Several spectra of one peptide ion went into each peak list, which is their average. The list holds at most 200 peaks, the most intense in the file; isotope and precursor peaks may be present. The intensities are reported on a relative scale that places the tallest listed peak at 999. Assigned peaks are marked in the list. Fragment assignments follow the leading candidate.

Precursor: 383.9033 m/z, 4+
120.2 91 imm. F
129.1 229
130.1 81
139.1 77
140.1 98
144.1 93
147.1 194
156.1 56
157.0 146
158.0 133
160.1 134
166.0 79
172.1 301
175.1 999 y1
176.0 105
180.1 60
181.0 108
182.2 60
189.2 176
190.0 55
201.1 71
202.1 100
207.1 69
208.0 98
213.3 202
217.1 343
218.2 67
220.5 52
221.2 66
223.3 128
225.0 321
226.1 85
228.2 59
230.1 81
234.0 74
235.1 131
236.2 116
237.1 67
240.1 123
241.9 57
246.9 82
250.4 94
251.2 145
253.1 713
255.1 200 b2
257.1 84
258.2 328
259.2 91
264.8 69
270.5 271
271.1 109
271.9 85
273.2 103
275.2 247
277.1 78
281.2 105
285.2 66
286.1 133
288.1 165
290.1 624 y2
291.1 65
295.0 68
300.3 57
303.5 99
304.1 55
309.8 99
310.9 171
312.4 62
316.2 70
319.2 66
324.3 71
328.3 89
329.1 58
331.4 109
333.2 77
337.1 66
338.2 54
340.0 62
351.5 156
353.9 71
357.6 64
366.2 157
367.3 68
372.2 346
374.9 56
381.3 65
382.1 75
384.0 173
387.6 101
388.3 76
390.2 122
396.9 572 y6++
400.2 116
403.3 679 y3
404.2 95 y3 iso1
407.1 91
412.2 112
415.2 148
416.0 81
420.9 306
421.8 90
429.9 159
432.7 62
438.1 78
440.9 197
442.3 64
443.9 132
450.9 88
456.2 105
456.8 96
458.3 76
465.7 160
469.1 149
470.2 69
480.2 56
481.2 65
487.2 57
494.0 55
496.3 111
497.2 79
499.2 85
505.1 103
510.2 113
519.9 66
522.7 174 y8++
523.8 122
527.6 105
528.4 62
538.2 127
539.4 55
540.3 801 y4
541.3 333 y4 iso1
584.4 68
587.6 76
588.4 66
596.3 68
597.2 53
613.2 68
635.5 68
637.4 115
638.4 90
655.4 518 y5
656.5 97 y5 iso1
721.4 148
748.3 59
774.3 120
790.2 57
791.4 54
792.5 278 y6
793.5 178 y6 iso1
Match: S[+79.9663]SSFDHHDHLDR
Conf.: tentative, 45%
Also possible: SS[+79.9663]SFDHHDHLDR, tentative, 40%; SSS[+79.9663]FDHHDHLDR, doubtful, 15%

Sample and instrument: The sample comes from Zea mays. Fragmented using HCD. MS2 resolution: low (0.5 m/z tolerance).